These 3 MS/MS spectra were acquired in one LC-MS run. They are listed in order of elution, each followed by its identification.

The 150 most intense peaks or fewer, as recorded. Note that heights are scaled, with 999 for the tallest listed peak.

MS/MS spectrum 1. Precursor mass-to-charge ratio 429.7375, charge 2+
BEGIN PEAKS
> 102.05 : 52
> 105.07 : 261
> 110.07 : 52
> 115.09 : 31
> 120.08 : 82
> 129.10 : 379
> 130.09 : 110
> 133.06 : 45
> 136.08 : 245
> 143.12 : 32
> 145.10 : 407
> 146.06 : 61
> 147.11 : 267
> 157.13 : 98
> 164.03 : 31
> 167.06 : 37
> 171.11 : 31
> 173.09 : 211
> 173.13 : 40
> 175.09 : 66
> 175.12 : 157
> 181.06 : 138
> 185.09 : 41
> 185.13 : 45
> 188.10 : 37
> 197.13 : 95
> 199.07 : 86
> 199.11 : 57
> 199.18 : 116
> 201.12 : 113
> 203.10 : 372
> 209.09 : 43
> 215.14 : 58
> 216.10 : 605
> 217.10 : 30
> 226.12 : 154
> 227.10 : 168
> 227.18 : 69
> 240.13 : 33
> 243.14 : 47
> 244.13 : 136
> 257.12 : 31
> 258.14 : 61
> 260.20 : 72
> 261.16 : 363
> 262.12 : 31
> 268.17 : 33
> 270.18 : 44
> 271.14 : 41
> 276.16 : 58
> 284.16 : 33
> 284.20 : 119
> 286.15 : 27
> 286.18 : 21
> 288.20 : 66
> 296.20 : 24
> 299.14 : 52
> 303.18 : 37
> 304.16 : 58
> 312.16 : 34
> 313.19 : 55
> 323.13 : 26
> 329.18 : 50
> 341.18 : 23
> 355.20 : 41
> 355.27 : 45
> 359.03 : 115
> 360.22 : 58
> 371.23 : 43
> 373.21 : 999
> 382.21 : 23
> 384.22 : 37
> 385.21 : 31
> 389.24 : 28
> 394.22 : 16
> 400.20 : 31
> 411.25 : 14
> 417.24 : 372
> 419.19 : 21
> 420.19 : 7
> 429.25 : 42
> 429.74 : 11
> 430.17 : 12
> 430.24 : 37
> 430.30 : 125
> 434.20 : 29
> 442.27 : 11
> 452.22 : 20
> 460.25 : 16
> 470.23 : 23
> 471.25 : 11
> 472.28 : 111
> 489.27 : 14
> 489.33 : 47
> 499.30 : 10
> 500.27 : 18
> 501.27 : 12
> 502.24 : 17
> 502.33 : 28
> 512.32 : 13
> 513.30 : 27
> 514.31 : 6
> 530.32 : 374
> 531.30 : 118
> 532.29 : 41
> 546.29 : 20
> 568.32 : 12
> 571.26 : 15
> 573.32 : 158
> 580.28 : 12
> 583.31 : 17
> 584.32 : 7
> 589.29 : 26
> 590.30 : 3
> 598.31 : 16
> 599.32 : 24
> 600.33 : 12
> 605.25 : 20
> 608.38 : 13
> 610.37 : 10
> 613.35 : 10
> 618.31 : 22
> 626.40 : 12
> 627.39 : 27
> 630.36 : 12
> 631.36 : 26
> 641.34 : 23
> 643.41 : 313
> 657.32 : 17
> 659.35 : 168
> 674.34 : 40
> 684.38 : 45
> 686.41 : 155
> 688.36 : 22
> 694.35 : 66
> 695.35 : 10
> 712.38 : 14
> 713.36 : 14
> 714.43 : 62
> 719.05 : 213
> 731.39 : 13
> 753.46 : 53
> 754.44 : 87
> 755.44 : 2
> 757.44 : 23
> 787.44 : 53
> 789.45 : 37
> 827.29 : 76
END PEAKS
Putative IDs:
  ALQEEIR	0.90
Modified residues: none; Intensity explained: 8%; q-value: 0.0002; Observed mass: 857.460 Da; Residues whose order the peaks leave open: none
Assignments: 102.05 -> imm E, 157.13 -> a2, 175.12 -> y1, 185.13 -> b2, 288.20 -> y2, 313.19 -> b3, 385.21 -> y6-H2O(2+), 394.22 -> y6(2+), 417.24 -> y3, 546.29 -> y4, 657.32 -> y5-NH3, 674.34 -> y5
Apparently also in the isolation window: TAITVPEK (2+, m/z 429.75): 147.11 -> y1, 173.09 -> b2, 276.16 -> y2, 286.18 -> b3, 373.21 -> y3, 472.28 -> y4, 573.32 -> y5, 686.41 -> y6, 712.38 -> b7, 757.44 -> y7

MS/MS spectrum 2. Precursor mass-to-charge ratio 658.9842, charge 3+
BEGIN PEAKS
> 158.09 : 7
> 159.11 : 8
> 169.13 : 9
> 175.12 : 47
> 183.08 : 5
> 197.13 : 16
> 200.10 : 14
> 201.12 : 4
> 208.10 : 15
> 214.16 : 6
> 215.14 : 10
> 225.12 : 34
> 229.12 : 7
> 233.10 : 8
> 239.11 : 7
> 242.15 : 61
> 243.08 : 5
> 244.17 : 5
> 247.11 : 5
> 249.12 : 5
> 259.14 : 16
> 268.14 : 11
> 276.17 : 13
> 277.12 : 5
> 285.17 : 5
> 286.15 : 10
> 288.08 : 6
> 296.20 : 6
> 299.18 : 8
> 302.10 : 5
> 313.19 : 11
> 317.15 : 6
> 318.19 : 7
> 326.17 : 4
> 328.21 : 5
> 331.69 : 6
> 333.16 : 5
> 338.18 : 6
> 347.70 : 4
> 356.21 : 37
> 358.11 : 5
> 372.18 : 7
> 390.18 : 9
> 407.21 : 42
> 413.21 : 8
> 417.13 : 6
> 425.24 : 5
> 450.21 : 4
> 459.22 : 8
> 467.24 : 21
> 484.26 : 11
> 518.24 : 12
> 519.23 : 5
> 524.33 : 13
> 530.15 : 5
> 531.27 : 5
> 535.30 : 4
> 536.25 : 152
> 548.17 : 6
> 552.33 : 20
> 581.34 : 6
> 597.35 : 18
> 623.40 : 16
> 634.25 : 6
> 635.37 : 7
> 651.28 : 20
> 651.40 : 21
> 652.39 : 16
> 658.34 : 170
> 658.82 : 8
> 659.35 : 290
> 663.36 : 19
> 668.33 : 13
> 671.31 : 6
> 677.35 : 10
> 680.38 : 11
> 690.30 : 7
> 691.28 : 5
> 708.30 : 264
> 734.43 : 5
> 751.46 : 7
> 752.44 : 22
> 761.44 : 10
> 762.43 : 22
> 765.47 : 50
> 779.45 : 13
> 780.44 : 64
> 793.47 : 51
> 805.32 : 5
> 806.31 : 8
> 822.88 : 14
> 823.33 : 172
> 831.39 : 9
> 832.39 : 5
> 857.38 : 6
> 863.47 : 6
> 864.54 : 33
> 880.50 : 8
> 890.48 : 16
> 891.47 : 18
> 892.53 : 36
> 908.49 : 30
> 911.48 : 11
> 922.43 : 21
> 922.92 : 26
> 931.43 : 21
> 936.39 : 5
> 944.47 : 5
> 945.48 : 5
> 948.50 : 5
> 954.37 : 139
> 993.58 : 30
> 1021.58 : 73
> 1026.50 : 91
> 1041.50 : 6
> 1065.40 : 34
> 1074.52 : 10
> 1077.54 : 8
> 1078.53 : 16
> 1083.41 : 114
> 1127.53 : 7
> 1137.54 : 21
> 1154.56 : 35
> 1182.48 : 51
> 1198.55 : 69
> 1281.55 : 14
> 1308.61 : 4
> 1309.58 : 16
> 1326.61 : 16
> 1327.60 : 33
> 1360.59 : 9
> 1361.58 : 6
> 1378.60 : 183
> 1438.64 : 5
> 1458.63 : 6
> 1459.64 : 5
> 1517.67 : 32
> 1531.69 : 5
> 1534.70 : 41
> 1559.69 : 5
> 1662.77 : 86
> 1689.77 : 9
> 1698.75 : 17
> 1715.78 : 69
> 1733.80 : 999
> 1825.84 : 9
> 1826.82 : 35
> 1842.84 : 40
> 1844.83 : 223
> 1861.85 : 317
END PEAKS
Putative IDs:
  IQAQRPVVEMDGDEMTR	0.99
Modified residues: none; Intensity explained: 69%; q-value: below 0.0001; Observed mass: 1973.931 Da; Residues whose order the peaks leave open: none
Assignments: 158.09 -> y1-NH3, 169.13 -> int(PV-CO), 175.12 -> y1, 197.13 -> int(PV), 200.10 -> int(QA), 201.12 -> int(VE-CO), 214.16 -> a2, 225.12 -> b2-NH3, 229.12 -> int(VE), 233.10 -> int(MT), 242.15 -> b2, 259.14 -> y2-NH3, 276.17 -> y2, 285.17 -> int(QR), 288.08 -> int(DGD), 296.20 -> int(PVV), 299.18 -> b5(2+), 302.10 -> int(GDE), 313.19 -> b3, 347.70 -> b6(2+), 356.21 -> int(AQR), 390.18 -> y3-NH3, 407.21 -> y3, 417.13 -> int(DGDE), 425.24 -> int(PVVE), 484.26 -> int(QAQR), 518.24 -> y4-H2O, 536.25 -> y4, 597.35 -> b5, 634.25 -> y5-NH3, 651.28 -> y5, 691.28 -> y6-NH3, 708.30 -> y6, 765.47 -> a7, 793.47 -> b7, 805.32 -> y7-H2O, 822.88 -> y14-H2O(2+), 823.33 -> y7, 922.43 -> y16-H2O(2+), 922.92 -> y16-NH3(2+), 931.43 -> y16(2+), 954.37 -> y8, 993.58 -> a9, 1021.58 -> b9, 1065.40 -> y9-H2O, 1083.41 -> y9, 1182.48 -> y10, 1281.55 -> y11, 1360.59 -> y12-H2O, 1361.58 -> y12-H2O+i, 1378.60 -> y12, 1517.67 -> y13-NH3, 1534.70 -> y13, 1662.77 -> y14, 1715.78 -> y15-H2O, 1733.80 -> y15, 1844.83 -> y16-NH3, 1861.85 -> y16

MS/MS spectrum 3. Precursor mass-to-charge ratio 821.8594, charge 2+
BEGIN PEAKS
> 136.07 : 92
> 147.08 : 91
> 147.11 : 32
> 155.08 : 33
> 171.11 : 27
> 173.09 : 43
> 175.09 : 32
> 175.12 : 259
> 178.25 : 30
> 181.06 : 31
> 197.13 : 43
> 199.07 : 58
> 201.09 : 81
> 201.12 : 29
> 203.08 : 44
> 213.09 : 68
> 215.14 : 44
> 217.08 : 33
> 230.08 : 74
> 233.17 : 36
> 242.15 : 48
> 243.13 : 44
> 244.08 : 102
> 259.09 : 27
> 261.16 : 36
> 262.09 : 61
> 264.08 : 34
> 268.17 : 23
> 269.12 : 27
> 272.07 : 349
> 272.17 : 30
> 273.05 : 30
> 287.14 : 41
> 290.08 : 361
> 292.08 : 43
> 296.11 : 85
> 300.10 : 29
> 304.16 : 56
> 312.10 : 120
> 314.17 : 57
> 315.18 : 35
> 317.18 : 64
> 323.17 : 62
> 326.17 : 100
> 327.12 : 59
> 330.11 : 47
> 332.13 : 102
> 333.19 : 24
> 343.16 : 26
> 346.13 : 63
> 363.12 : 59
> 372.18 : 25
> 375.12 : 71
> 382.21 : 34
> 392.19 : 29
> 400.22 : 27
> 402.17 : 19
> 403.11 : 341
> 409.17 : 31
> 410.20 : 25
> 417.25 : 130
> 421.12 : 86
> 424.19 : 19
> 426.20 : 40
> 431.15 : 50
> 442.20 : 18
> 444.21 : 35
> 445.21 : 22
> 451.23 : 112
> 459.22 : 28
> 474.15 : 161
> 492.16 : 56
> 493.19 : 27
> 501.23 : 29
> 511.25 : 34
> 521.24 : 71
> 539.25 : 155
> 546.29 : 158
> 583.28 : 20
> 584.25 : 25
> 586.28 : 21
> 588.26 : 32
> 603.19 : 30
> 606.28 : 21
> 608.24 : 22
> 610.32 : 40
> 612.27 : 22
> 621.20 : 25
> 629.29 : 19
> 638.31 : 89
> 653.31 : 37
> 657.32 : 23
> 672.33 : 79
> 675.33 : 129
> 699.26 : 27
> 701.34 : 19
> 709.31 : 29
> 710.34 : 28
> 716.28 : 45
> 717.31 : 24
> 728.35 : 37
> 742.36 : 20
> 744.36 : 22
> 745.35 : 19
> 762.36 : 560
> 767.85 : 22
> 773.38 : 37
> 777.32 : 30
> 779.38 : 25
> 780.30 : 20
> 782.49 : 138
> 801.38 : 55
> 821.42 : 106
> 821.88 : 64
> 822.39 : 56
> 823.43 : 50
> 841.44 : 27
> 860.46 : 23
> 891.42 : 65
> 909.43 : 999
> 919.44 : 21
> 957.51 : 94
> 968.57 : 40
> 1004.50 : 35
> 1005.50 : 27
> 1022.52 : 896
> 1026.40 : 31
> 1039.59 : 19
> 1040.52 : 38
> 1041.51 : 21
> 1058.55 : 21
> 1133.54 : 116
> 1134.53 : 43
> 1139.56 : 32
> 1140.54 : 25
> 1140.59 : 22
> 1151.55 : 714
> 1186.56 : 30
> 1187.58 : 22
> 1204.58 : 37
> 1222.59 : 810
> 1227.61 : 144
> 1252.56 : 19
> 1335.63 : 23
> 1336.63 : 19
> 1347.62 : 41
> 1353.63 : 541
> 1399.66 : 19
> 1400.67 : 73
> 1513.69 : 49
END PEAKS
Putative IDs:
  EC(cam)MAELFSEELER	0.99
Modified residues: carbamidomethylation on C2; Intensity explained: 64%; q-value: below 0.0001; Observed mass: 1641.704 Da; Residues whose order the peaks leave open: E1-C2
Assignments: 173.09 -> int(AE-CO), 175.09 -> int(MA-CO), 175.12 -> y1, 199.07 -> int(SE-H2O), 201.09 -> int(AE), 203.08 -> int(MA), 215.14 -> int(EL-CO), 217.08 -> int(SE), 233.17 -> int(LF-CO), 243.13 -> int(EL), 259.09 -> int(EE), 261.16 -> int(LF), 262.09 -> a2, 264.08 -> int(C(cam)M-CO), 272.07 -> b2-H2O, 287.14 -> y2-NH3, 290.08 -> b2, 292.08 -> int(C(cam)M), 304.16 -> y2, 314.17 -> int(AEL), 332.13 -> int(MAE), 363.12 -> int(C(cam)MA), 400.22 -> y3-NH3, 403.11 -> b3-H2O, 417.25 -> y3, 421.12 -> b3, 445.21 -> int(MAEL), 474.15 -> b4-H2O, 492.16 -> b4, 493.19 -> int(FSEE), 546.29 -> y4, 603.19 -> b5-H2O, 621.20 -> b5, 657.32 -> y5-H2O, 675.33 -> y5, 744.36 -> y6-H2O, 762.36 -> y6, 891.42 -> y7-H2O, 909.43 -> y7, 1004.50 -> y8-H2O, 1005.50 -> y8-NH3, 1022.52 -> y8, 1133.54 -> y9-H2O, 1134.53 -> y9-NH3, 1151.55 -> y9, 1204.58 -> y10-H2O, 1222.59 -> y10, 1335.63 -> y11-H2O, 1336.63 -> y11-H2O+i, 1353.63 -> y11

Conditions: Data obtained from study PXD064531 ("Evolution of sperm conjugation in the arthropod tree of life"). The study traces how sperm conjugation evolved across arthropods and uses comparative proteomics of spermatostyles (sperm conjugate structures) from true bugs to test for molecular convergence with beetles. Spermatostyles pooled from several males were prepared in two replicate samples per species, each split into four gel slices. Recorded for this sample: organism: Cuerna striata; material: spermatostyles (pooled from several males); extract: SDS-PAGE gel slice, in-gel tryptic digest; fraction: gel slice 3. The peptides come from proteins digested with trypsin. These spectra were measured on Orbitrap Fusion Lumos.